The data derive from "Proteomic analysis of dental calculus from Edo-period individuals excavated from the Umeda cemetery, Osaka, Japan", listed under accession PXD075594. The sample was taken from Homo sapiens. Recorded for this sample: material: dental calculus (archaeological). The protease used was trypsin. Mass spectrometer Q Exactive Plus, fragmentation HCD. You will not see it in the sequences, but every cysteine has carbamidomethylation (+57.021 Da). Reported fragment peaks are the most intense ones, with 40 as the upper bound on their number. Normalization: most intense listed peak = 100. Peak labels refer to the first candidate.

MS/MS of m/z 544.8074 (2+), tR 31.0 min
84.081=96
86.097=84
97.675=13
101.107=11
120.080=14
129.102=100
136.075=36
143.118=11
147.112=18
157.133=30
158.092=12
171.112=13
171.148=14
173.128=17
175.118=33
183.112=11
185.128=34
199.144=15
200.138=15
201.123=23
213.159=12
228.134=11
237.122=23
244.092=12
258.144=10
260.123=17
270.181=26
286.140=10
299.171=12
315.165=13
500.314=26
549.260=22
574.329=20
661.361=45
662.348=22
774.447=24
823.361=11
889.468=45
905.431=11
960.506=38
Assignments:
- y1, 175.118
- y6, 574.329
- y7, 661.361
- y8, 774.447
- y9, 889.468
- y10, 960.506
- b2, 200.138
- b3, 315.165
- b5^2+, 258.144
- y1-17, 158.092
- b2-17, 183.112
- a1, 101.107
- immonium K-17, 84.081
- immonium L/I, 86.097
Interpretation: KADLSGITGAR
P(correct): 99%
Modified residues: none
Elemental formula: C45H81N15O16
Precursor mass error: +1.5 ppm
Bonds covered: 6 of 10
From protein: Alpha-1-antichymotrypsin (SERPINA3, P01011)
Organism: Homo sapiens
Order not fixed by the main ion series: G6-A10